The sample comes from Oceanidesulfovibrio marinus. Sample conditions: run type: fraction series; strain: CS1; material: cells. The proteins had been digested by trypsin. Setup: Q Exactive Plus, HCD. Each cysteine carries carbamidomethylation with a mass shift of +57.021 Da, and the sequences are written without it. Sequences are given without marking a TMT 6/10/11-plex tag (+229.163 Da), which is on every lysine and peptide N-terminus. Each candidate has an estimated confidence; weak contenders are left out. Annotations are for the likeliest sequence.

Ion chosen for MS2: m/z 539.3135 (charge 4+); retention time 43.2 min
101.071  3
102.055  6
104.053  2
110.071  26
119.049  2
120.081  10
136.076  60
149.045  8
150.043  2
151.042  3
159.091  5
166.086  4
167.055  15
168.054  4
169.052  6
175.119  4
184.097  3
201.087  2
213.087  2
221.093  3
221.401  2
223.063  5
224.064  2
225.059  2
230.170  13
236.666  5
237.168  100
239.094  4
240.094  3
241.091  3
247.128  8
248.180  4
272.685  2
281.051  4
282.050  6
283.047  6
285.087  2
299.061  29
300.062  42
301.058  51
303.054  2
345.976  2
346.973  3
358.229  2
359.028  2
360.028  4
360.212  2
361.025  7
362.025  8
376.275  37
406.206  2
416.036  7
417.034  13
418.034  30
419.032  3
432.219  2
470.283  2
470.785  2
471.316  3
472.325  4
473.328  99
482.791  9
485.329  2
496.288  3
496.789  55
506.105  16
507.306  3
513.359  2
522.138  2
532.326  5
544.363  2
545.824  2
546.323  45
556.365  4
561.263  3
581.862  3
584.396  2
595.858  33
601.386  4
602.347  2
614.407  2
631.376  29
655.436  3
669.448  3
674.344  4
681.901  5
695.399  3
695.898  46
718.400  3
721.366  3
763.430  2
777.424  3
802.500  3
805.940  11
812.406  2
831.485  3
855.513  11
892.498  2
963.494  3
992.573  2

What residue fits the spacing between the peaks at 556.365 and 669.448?
The spacing of 113.083 matches leucine or isoleucine (L/I), whose residue mass is 113.084.

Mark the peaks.
102.055 imm E, 110.071 imm H, 136.076 imm Y, 201.087 AE internal, 221.093 YG internal, 230.170 intact tag, 237.168 y2^2+, 272.685 y3^2+, 376.275 y1, 473.328 y2, 485.329 b3, 496.789 b8^2+, 544.363 y3, 546.323 b9^2+, 556.365 b4, 595.858 b10^2+, 601.386 y4, 631.376 b11^2+, 669.448 b5, 695.898 b12^2+, 777.424 b13^2+, 805.940 b14^2+, 855.513 b7, 992.573 b8

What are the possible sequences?
1) AAIALGEHVVAEYGAPK, 99%
Probable second peptide in the scan: LLQAFHLEAGER [z=3] - 175.119 y1, 432.219 y4, 561.263 y5, 584.396 b3, 655.436 b4, 674.344 y6, 802.500 b5